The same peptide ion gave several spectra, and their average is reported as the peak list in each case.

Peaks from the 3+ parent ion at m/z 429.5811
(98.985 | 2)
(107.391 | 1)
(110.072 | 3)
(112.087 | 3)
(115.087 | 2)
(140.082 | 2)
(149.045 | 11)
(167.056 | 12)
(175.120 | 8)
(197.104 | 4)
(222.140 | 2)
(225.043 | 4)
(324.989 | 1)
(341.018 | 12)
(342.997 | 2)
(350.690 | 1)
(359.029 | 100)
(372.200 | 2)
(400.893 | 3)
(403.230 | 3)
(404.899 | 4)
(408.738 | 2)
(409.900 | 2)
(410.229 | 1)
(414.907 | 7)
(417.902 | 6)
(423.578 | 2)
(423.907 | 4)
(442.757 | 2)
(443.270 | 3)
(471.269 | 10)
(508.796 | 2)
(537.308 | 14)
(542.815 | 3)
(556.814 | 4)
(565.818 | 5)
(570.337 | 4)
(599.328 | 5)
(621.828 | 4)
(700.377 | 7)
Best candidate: GRGTVVTGRVER
How sure: very high, 99%
Other candidates: none close
Mods: none
Share of listed intensity explained: 30%
Order not shown by the fragments: G1-R2, T7-R9, V10-E11
Peak identities: 112.087 imm(R-NH3), 175.120 y1, 197.104 b2-NH3, 350.690 y6-NH3^2+, 372.200 b4, 403.230 y3, 408.738 y7^2+, 423.578 precursor-H2O^3+, 423.907 precursor-NH3^3+, 442.757 b9^2+, 443.270 a5, 471.269 b5, 508.796 y9^2+, 537.308 y10^2+, 556.814 b11^2+, 570.337 b6, 599.328 y5-NH3, 700.377 y6-NH3

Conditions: Material from Escherichia coli was analysed. Peptides were fragmented with HCD.